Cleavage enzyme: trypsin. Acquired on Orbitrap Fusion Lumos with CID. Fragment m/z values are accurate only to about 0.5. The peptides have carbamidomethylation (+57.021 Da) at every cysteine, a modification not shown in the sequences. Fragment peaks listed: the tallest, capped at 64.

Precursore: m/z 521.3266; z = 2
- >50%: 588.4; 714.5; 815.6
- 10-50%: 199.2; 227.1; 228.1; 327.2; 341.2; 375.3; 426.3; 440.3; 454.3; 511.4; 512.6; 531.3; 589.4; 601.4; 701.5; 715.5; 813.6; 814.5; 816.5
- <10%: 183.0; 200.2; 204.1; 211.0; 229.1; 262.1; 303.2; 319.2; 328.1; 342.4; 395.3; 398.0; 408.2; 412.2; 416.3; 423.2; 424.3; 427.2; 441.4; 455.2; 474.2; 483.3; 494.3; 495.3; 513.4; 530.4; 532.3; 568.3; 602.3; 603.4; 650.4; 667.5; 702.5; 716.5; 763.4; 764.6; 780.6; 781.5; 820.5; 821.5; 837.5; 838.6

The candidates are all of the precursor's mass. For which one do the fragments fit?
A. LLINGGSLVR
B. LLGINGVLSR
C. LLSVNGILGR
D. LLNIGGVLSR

D
Tally of matched b and y ions: 10 for A, 11 for B, 3 for C and 15 for D.

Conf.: 99%
Fragment matches: 262.1 (y2); 375.3 (y3); 474.2 (y4); 531.3 (y5); 588.4 (y6); 701.5 (y7); 815.6 (y8); 408.2 (y8++); 227.1 (b2); 341.2 (b3); 454.3 (b4); 511.4 (b5); 568.3 (b6); 667.5 (b7); 780.6 (b8); 494.3 (b5-NH3); 650.4 (b7-NH3); 199.2 (a2); 483.3 (a5); 512.6 (p-H2O++); 455.2 (b4 13C); 495.3 (b5-NH3 13C); 532.3 (y5 13C); 589.4 (y6 13C); 702.5 (y7 13C); 781.5 (b8 13C); 816.5 (y8 13C)